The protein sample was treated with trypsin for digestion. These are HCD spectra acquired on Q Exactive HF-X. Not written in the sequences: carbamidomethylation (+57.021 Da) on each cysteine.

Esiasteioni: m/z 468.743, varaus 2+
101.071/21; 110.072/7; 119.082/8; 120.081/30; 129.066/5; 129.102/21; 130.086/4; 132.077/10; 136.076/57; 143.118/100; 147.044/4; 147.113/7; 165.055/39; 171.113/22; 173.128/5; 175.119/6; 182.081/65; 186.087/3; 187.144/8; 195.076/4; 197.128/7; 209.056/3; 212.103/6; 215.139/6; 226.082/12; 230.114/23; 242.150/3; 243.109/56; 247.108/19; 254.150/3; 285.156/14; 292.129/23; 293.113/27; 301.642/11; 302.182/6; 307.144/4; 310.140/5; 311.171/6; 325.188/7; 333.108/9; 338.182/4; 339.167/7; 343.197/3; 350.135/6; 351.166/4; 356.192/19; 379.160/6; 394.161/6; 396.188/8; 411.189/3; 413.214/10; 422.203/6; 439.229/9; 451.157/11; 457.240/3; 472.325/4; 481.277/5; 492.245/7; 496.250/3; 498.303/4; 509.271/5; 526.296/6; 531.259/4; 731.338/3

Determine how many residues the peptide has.
8 residues long.

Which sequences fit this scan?
GINQLTQY (almost certain)

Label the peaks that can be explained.
101.071 is imm. Q, 136.076 is imm. Y, 143.118 is a2, 171.113 is b2, 182.081 is y1, 285.156 is b3, 292.129 is y2-H2O, 293.113 is y2-NH3, 310.140 is y2, 325.188 is internal-QLT-H2O, 343.197 is internal-QLT, 356.192 is internal-INQ, 394.161 is y3-NH3, 396.188 is b4-NH3, 411.189 is y3, 413.214 is b4, 457.240 is internal-NQLT, 498.303 is a5, 509.271 is b5-NH3, 526.296 is b5

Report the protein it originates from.
Uncharacterized protein (XELAEV_18005805mg, A0A974I303), residues 623 to 630 (shared; other genes: 1).

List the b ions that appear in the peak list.
b2, b3, b4 and b5.